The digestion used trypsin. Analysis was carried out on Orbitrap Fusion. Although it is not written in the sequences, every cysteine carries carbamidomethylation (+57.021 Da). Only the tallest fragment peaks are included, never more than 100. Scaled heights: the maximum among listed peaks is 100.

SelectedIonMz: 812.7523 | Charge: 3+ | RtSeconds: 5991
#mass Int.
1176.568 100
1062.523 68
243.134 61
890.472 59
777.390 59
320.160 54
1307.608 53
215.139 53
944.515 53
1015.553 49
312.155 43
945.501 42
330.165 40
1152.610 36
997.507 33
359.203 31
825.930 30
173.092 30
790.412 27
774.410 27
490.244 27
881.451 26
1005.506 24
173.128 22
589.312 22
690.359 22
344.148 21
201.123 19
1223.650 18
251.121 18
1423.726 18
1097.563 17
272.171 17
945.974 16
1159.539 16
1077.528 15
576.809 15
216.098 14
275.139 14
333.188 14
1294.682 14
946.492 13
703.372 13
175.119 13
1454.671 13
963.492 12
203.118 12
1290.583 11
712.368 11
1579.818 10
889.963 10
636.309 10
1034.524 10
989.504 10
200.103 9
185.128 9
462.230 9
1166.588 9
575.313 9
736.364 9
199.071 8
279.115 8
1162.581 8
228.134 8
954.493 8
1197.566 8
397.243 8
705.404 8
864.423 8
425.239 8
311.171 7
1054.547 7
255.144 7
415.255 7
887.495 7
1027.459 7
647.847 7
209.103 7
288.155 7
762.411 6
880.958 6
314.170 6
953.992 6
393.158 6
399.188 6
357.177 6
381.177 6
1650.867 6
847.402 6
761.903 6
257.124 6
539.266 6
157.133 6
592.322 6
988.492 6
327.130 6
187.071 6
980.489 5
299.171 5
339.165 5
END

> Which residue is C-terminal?
R (arginine).

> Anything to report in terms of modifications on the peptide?
No, there is none to report.

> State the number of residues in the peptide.
24 residues long.

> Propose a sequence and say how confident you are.
  LESLSQQAGVEAAHAGIAQIEASR (99%)

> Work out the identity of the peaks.
y1	175.119
a2	215.139
AGV internal	228.134
b2	243.134
QAG internal	257.124
SLS internal	288.155
b3-H2O	312.155
IEA internal	314.170
b3	330.165
y3	333.188
AGVE internal	357.177
b4-H2O	425.239
y4	462.230
y5	575.313
y11 2+	576.809
y13 2+	647.847
y6	703.372
y14 2+	712.368
y15 2+	761.903
y15 2+ M+1	762.411
y7	774.410
y16 2+	790.412
y17 2+	825.930
y18-H2O 2+	880.958
y18-NH3 2+	881.451
y8	887.495
y18 2+	889.963
y9	944.515
y19 2+	953.992
y19 2+ M+1	954.493
y20-H2O 2+	988.492
y20 2+	997.507
y10	1015.553
y22 2+	1097.563
y11	1152.610
y12	1223.650
y13	1294.682
y14	1423.726
y16	1579.818
y17	1650.867

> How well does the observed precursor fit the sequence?
The error is -2.2 ppm relative to the theoretical m/z of 812.7541.

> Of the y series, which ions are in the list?
y1, y3, y4, y5, y6, y7, y8, y9, y10, y11, y12, y13, y14, y15, y16, y17, y18, y19, y20 and y22.

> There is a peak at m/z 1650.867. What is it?
Peak m/z 1650.867 -> y17: the last 17 residues (AGVEAAHAGIAQIEASR), charge 1+.

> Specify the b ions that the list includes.
b2 and b3.